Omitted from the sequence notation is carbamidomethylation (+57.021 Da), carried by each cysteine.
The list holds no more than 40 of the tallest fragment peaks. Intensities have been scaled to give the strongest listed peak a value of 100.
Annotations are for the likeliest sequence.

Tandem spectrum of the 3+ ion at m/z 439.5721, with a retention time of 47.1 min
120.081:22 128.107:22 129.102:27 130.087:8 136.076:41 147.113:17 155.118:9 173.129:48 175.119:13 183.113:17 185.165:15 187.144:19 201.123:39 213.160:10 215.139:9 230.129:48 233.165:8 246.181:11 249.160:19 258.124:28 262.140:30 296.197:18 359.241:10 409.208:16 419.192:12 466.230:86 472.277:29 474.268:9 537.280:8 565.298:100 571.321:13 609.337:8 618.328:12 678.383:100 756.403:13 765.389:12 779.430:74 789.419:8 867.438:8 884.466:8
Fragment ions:
m/z 136.076: Y immonium
m/z 472.277: y4
m/z 129.102: y1-H2O
m/z 120.081: F immonium
m/z 249.160: a2
m/z 147.113: y1
m/z 756.403: y6
m/z 246.181: y2
m/z 130.087: y1-NH3
m/z 884.466: y7
m/z 609.337: y5
m/z 867.438: y7-NH3
Top hit: LYGVQFHPEVK (prob. 0.99)
Formula: C63H93N15O16
Error: +1.5 ppm
Intensity explained: 21%
Order taken from the database: L1-V4, P8-E9

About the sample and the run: Sample origin: Moorella thermoacetica ATCC 39073. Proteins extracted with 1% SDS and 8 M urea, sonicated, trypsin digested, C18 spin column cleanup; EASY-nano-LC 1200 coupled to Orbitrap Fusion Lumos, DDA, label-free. Experimental condition: strain: ATCC 39073. Proteins were cut into peptides with trypsin. Mass spectrometer: Orbitrap Fusion Lumos. Fragmentation method: HCD.